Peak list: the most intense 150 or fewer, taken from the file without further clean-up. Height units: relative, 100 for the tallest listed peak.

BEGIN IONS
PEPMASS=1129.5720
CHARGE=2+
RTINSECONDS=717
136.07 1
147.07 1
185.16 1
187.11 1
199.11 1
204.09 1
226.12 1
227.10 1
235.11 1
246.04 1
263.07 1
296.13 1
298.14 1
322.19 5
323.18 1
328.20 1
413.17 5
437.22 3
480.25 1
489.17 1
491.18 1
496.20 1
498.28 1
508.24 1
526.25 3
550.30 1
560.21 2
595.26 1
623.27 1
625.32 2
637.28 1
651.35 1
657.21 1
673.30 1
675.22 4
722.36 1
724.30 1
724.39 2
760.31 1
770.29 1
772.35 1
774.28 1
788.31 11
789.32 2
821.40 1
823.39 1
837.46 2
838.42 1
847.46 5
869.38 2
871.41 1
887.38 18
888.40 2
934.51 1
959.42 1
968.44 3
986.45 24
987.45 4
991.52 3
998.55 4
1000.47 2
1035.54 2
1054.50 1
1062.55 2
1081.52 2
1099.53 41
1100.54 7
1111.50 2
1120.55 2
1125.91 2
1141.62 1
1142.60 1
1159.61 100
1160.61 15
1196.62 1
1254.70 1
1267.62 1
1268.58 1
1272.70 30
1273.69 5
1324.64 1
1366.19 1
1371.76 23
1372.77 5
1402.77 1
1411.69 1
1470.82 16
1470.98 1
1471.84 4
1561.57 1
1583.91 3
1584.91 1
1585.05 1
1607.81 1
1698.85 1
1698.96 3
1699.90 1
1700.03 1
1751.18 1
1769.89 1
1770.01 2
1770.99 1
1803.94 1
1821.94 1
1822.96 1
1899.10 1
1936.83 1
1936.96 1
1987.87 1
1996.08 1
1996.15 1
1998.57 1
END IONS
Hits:
1. DM(ox)PEADIVVLPAGSPVTLDFR, 0.99
Modified residues: oxidation on M2; Chemical formula: C100H160N24O33S; Theoretical neutral mass: 2257.1300 Da; Precursor mass error: -0.3 ppm; Matched intensity: 90%; Bond coverage: 16 of 20; Observed mass: 2257.129 Da
Marked peaks: y2+ at 322.19 | y3+ at 437.22 | y4+ at 550.30 | y5+ at 651.35 | y7+ at 847.46 | y8+ at 934.51 | y9+ at 991.52 | y10+ at 1062.55 | y11+ at 1159.61 | y12+ at 1272.70 | y13+ at 1371.76 | y14+ at 1470.82 | y15+ at 1583.91 | y16+ at 1698.96 | y17+ at 1770.01 | y19+ at 1996.08 | y19++ at 998.55 | b2+ at 263.07 | b4+ at 489.17 | b5+ at 560.21 | b6+ at 675.22 | b7+ at 788.31 | b8+ at 887.38 | b9+ at 986.45 | b10+ at 1099.53 | b12+ at 1267.62 | b13+ at 1324.64 | b14+ at 1411.69 | b16+ at 1607.81 | b18+ at 1821.94 | b19+ at 1936.96 | y11-H2O+ at 1141.62 | y11-NH3+ at 1142.60 | y12-H2O+ at 1254.70 | b3-CH4SO+ at 296.13 | b6-H2O+ at 657.21 | b7-H2O+ at 770.29 | b8-CH4SO+ at 823.39 | b8-H2O+ at 869.38 | b9-H2O+ at 968.44 | b10-CH4SO+ at 1035.54 | b10-H2O+ at 1081.52 | b18-H2O+ at 1803.94 | precursor-H2O++ at 1120.55 | int. PE-CO at 199.11 | int. PE at 227.10 | int. PEA at 298.14 | int. PEAD at 413.17 | int. PEADI at 526.25 | int. PEADIV at 625.32 | b7+ isotope at 789.32 | b9+ isotope at 987.45 | b10+ isotope at 1100.54 | y11+ isotope at 1160.61 | y12+ isotope at 1273.69 | y13+ isotope at 1372.77 | y15+ isotope at 1584.91

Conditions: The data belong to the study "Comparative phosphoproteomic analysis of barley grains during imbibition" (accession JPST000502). The proteins had been digested by trypsin. Measured on TripleTOF 5600.